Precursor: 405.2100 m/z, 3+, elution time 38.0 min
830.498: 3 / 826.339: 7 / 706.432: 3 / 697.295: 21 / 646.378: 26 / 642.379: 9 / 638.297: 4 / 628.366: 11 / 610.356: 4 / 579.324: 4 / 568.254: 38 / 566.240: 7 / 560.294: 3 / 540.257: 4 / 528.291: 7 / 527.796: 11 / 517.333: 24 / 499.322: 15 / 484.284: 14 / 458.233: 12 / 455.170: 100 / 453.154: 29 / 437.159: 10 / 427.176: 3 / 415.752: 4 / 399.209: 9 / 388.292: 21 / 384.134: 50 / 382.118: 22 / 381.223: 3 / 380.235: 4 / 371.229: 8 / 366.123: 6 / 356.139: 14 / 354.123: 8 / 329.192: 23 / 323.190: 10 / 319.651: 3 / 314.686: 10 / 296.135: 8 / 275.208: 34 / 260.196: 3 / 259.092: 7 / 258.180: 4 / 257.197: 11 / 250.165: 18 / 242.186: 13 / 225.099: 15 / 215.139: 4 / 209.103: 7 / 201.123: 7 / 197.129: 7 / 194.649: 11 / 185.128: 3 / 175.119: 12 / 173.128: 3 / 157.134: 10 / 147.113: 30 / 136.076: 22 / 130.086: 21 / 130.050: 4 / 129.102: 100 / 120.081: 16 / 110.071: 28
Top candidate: [Acetyl]-M[Oxidation]GHALEEIKK
How sure: 90%
Competing matches: none found
Mods: acetylation on the N-terminus and oxidation on M1; Molecular formula: C52H88N14O17S; Intensity explained: 74%; Bond coverage: 8 of 9; Protein match: KH domain-containing, RNA-binding, signal transduction-associated protein 3 (KHDRBS3, O75525); Order taken from the database: M1-G2
Ions assigned: 110.071 [H immonium]; 129.102 [y_1-H2O]; 130.086 [y_1-NH3]; 147.113 [y_1]; 157.134 [internal AL-CO]; 185.128 [internal AL]; 194.649 [y_3(2+)]; 209.103 [internal HA]; 242.186 [internal IK]; 250.165 [y_4-H2O(2+)]; 257.197 [y_2-H2O]; 258.180 [y_2-NH3]; 259.092 [internal EE]; 275.208 [y_2]; 314.686 [y_5-H2O(2+)]; 323.190 [y_8(3+)]; 356.139 [a_3]; 366.123 [b_3-H2O]; 371.229 [y_6-H2O(2+)]; 380.235 [y_6(2+)]; 384.134 [b_3]; 388.292 [y_3]; 399.209 [prec-H2O(3+)]; 415.752 [y_7(2+)]; 427.176 [a_4]; 437.159 [b_4-H2O]; 455.170 [b_4]; 484.284 [y_8(2+)]; 499.322 [y_4-H2O]; 517.333 [y_4]; 540.257 [a_5]; 568.254 [b_5]; 628.366 [y_5-H2O]; 646.378 [y_5]; 697.295 [b_6]; 826.339 [b_7]; 830.498 [y_7]

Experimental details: The sample analysed here came from Homo sapiens. The proteins had been digested by trypsin. These are HCD spectra.